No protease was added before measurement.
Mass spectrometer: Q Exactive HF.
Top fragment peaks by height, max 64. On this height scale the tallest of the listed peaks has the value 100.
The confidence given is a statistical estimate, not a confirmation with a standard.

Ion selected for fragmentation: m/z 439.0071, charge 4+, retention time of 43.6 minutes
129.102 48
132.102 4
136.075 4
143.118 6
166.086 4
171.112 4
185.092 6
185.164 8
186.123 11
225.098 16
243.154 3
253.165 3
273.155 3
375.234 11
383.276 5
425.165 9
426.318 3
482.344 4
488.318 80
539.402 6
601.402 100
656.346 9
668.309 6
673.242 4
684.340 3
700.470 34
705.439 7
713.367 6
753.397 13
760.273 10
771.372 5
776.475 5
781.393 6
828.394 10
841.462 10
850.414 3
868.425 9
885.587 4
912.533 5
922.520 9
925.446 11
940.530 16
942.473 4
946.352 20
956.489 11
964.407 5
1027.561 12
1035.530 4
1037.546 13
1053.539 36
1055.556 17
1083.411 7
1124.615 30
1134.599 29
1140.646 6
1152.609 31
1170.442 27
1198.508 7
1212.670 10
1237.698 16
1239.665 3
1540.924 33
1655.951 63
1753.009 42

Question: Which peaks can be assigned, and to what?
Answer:
375.23: y3 +RVT
488.32: y4 +L
601.40: y5 +I
700.47: y6 +V
885.59: y8 +GK
1540.92: y14
1655.95: y15 +D
668.31: b6
781.39: b7 +L
868.43: b8 +S
925.45: b9 +G
1053.54: b10 +K
1152.61: b11 +V
850.41: b8-H2O
1035.53: b10-H2O
1134.60: b11-H2O
185.09: a2
753.40: a7
1124.62: a11
1753.01: precursor
186.12: int GK
273.16: int SGK
383.28: int ILR
482.34: int VILR

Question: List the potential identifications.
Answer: PDGQRNLSGKVILRVT
Reliability: very high